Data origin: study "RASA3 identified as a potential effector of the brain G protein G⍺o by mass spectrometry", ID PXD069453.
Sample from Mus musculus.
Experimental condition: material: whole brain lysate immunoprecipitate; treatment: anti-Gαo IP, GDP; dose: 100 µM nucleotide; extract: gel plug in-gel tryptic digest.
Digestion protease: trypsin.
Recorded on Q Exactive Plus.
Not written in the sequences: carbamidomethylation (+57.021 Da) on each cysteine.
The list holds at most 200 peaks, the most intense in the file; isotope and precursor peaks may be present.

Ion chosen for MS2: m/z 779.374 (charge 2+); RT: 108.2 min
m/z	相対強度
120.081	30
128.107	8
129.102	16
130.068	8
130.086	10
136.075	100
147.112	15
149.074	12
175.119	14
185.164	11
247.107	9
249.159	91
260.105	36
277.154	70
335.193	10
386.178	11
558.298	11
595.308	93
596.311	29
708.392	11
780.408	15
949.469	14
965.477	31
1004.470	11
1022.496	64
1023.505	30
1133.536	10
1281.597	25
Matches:
#1 YLMQGPCLPYTSK (0.99)
Elemental formula: C70H108N16O20S2
Calculated mass: 1556.7367 Da
From protein: Dymeclin (Dym, Q8CHY3)
Residues: 201-213
Species: Mus musculus
Order not shown by the fragments: Y1-L2, M3-Q4, P6-C7, P9-Y10, T11-S12
Fragment matches: [(129.10, "y(1)-H2O"), (130.09, "y(1)-NH3"), (136.08, "imm Y"), (147.11, "y(1)"), (249.16, "a(2)"), (260.11, "int(MQ)"), (277.15, "b(2)"), (335.19, "y(3)"), (595.31, "y(5)"), (596.31, "y(5) isotope"), (708.39, "y(6)"), (965.48, "y(8)"), (1022.50, "y(9)"), (1023.51, "y(9) isotope"), (1133.54, "y(10)-NH3"), (1281.60, "y(11)")]